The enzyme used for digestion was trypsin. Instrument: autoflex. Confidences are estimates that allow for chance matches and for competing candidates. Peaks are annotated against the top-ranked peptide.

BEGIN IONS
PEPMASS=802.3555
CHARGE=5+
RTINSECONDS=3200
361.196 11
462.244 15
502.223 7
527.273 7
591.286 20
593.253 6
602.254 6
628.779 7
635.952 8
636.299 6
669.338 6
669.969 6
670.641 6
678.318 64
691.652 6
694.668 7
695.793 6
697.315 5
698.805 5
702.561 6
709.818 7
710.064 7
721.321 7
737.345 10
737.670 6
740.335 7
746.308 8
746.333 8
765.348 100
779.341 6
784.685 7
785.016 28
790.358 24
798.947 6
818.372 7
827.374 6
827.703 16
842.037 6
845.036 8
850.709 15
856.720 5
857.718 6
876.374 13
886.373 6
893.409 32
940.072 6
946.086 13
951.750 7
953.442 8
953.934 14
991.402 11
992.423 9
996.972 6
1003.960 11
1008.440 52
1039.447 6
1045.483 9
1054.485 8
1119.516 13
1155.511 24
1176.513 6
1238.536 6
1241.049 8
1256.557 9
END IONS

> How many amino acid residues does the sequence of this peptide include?
Peptide length = 34 residues.

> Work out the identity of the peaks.
361.196 y2, 462.244 y3, 591.286 y4, 628.779 y10++, 635.952 b16+++, 669.338 b6, 678.318 y5, 721.321 y12++, 746.333 b19+++, 765.348 y6, 784.685 b20+++, 798.947 parent-NH3^5, 827.374 b21+++, 827.703 b21+++ iso1, 876.374 y7-NH3, 886.373 y15++, 893.409 y7, 951.750 b25+++, 953.442 b16++, 991.402 y8-NH3, 992.423 y17-H2O++, 1003.960 b17++, 1008.440 y8, 1045.483 b18-H2O++, 1054.485 b18++, 1155.511 y9, 1176.513 b20++, 1238.536 y10-H2O, 1256.557 y10

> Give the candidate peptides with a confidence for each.
MTVSHLWFDNHIHTADTTEDQSGQTFDQSSETWR
How sure: 0.99

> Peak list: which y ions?
y2, y3, y4, y5, y6, y7, y8, y9, y10, y12 and y15.

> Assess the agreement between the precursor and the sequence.
Error -1.0 ppm vs. calculated m/z 802.3563.

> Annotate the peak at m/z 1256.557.
m/z 1256.557 is identified as y10, representing the last 10 residues (TFDQSSETWR), charge 1+.